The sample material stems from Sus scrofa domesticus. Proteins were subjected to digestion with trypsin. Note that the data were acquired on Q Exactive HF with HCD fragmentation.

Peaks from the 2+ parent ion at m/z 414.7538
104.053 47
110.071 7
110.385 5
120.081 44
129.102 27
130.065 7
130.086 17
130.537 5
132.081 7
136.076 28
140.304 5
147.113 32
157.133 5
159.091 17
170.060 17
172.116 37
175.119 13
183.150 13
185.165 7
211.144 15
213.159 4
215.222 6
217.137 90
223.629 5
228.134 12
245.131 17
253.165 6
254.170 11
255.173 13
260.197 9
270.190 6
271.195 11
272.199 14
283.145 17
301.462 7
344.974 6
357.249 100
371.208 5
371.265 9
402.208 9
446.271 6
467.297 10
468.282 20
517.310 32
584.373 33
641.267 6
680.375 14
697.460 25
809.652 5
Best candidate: MLVQPLK
Match confidence: confident
PTMs: none | Elemental formula: C38H69N9O9S | Calculated monoisotopic mass: 827.4939 Da | Precursor error: -1.0 ppm | Intensity explained: 55% | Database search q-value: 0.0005 | Order not fixed by the main ion series: V3-Q4
Peaks accounted for:
m/z 147.113: y1
m/z 260.197: y2
m/z 357.249: y3
m/z 584.373: y5
m/z 697.460: y6
m/z 245.131: b2
m/z 129.102: y1-H2O
m/z 130.086: y1-NH3
m/z 467.297: y4-H2O
m/z 468.282: y4-NH3
m/z 217.137: a2
m/z 183.150: PL-CO internal
m/z 185.165: LV-CO internal
m/z 211.144: PL internal
m/z 213.159: LV internal
m/z 228.134: VQ internal
m/z 104.053: Imm-M